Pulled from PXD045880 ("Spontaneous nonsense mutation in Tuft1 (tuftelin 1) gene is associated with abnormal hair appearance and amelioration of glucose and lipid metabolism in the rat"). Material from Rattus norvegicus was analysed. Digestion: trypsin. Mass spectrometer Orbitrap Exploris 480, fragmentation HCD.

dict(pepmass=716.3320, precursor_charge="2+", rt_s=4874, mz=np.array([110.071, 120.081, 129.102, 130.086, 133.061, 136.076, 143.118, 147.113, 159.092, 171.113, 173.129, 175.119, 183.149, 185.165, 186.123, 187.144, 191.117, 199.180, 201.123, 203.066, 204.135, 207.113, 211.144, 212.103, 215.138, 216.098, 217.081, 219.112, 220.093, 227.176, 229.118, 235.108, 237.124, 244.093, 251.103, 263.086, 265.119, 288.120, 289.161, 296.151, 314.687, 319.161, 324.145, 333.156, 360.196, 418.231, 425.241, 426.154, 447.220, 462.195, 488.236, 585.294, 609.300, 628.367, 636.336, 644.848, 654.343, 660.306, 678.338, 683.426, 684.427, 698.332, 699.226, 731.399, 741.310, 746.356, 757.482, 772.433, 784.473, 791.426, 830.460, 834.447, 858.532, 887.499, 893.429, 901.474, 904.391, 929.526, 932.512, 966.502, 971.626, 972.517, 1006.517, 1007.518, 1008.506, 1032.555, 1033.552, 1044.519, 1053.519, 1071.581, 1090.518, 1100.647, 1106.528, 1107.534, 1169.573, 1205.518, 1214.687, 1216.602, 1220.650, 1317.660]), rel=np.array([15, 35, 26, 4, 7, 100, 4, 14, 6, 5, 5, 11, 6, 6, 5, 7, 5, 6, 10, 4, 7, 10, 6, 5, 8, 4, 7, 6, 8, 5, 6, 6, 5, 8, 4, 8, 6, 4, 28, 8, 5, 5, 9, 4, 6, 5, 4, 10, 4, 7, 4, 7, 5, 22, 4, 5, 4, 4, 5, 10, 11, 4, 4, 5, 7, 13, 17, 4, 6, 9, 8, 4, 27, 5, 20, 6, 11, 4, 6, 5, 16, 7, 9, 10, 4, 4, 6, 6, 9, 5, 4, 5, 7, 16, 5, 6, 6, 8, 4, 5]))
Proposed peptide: IC(mmts)YIFHETFGR
Estimated confidence: very high, 99%
PTMs: methylthio (MMTS) blocking on C2
Chemical formula: C66H94N16O16S2
Mass error: +1.4 ppm
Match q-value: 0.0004
Taxon: Rattus norvegicus
Neutral mass: 1430.649 Da
What each peak is: 110.071 is Imm-H, 120.081 is Imm-F, 136.076 is Imm-Y, 175.119 is y1, 263.086 is b2, 296.151 is y5-H2O^2+, 426.154 is b3, 447.220 is y7^2+, 585.294 is y9^2+, 609.300 is y5, 746.356 is y6, 893.429 is y7, 1006.517 is y8, 1007.518 is y8 isotope, 1169.573 is y9